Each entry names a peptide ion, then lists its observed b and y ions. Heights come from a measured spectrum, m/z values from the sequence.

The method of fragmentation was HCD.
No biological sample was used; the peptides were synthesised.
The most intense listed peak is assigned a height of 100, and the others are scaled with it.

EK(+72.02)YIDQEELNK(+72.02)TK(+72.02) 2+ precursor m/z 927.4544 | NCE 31
330.166/100 [b2]
493.229/66 [b3]
606.313/5 [b4]
624.801/1 [y9²⁺]
681.343/6 [y10²⁺]
721.340/7 [b5]
849.399/1 [b6]
876.467/24 [y6]
978.441/4 [b7]
1005.510/30 [y7]
1133.568/14 [y8]
1248.595/56 [y9]
1361.679/49 [y10]
1524.743/34 [y11]

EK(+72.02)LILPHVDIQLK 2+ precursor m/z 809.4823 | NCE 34
147.113/14 [y1]
260.197/10 [y2]
330.166/67 [b2]
388.255/7 [y3]
426.751/5 [y7²⁺]
443.250/67 [b3]
475.277/11 [y8²⁺]
501.340/14 [y4]
556.334/15 [b4]
616.366/17 [y5]
669.418/3 [b5]
715.435/14 [y6]
852.494/13 [y7]
949.547/100 [y8]
1062.631/32 [y9]
1175.715/19 [y10]
1230.709/3 [b10]
1288.799/10 [y11]

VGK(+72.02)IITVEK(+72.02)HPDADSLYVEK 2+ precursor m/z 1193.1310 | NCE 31
147.113/19 [y1]
276.155/38 [y2]
357.213/100 [b3]
375.224/45 [y3]
470.297/56 [b4]
538.287/31 [y4]
583.381/31 [b5]
684.429/4 [b6]
738.403/18 [y6]
783.497/7 [b7]
801.886/12 [y13²⁺]
867.949/8 [b15²⁺]
901.944/16 [y15²⁺]
912.540/3 [b8]
924.467/24 [y8]
924.491/24 [b16²⁺]
958.486/22 [y16²⁺]
1039.494/4 [y9]
1112.656/2 [b9]
1120.078/5 [b19²⁺]
1136.547/90 [y10]
1143.597/2 [y19²⁺]
1249.715/26 [b10]
1273.606/48 [y11]
1461.795/2 [b12]
1473.722/18 [y12]
1532.832/2 [b13]
1602.765/47 [y13]
1647.859/10 [b14]
1701.833/17 [y14]
1802.881/16 [y15]
1847.975/6 [b16]
1915.965/12 [y16]

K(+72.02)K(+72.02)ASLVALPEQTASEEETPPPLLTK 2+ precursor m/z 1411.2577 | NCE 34
147.113/9 [y1]
401.239/28 [b2]
472.277/30 [b3]
559.309/15 [b4]
668.434/16 [y6]
672.393/9 [b5]
765.487/100 [y7]
842.498/10 [b7]
866.535/8 [y8]
1866.933/12 [y17]